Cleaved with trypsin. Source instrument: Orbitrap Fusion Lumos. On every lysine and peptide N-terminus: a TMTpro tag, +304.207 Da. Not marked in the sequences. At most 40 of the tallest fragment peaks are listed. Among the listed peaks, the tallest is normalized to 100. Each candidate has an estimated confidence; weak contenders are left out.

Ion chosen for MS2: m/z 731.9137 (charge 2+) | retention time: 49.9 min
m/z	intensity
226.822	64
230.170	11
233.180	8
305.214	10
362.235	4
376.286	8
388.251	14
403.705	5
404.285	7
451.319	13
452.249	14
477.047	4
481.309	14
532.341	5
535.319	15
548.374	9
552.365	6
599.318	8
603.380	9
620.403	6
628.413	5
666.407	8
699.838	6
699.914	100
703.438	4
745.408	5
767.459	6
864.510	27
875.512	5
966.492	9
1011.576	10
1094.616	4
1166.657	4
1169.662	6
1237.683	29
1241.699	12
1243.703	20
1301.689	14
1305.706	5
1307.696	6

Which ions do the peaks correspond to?
305.214 -> cleaved tag, 451.319 -> y1+, 452.249 -> b1+, 535.319 -> b2-CH4SO+, 552.365 -> y2+, 599.318 -> b2+, 666.407 -> y3+, 699.914 -> p-CH4SO++, 767.459 -> y4+, 864.510 -> y5+, 1011.576 -> y6+

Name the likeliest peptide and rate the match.
M[+15.9949]FPTNTK
How sure: confident

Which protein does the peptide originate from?
Chemotaxis protein CheY (cheY, Q6MM23), residues 14 to 20.

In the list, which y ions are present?
y1, y2, y3, y4, y5 and y6.

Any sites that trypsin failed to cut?
No, none.